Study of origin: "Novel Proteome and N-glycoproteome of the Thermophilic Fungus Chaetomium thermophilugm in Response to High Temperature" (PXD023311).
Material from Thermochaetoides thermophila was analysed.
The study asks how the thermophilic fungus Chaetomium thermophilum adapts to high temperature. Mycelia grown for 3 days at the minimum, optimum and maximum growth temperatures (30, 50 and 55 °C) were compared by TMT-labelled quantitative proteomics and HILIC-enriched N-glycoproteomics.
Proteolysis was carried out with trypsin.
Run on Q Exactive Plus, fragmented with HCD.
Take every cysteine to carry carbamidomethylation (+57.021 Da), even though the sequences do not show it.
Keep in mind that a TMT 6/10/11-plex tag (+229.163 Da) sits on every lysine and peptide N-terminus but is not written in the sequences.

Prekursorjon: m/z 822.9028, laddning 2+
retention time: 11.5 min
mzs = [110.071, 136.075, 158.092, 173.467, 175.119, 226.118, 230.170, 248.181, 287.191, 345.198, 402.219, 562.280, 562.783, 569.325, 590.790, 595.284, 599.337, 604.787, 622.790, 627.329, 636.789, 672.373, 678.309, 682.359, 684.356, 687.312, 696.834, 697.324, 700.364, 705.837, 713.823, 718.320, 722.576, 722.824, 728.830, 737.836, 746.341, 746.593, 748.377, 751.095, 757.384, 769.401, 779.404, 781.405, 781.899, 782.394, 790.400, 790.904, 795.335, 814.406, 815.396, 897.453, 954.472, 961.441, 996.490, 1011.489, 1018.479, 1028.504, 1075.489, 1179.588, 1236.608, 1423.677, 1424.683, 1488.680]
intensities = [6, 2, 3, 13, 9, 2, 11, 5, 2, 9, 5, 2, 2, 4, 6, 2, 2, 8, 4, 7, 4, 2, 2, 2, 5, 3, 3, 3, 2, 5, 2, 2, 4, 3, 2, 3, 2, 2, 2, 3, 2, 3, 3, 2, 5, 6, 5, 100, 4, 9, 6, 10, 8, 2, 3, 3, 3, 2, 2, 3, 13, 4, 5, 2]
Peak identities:
mz,ion
158.092,y1-NH3
175.119,y1
230.170,whole tag
345.198,b1
402.219,b2
599.337,a4
627.329,b4
684.356,b5
781.405,b6
790.904,prec-CH4SO(2+)
897.453,y11-CH4SO
954.472,y12-CH4SO
961.441,y11
996.490,b9
1018.479,y12
1179.588,y14-CH4SO
1236.608,y15-CH4SO
Putative IDs:
1. DGPQGPGSAM[Oxidation]GGAAAR: 90%
Formula: C63[13C]4H110N21[15N]O24S | Mass error: +1.3 ppm | Matched intensity: 53% | Source protein: Putative cell fusion protein (CTHT_0014600, G0S1S1) | Position in protein: 19-34 | Taxon: Chaetomium thermophilum | Measured neutral mass: 1643.791 Da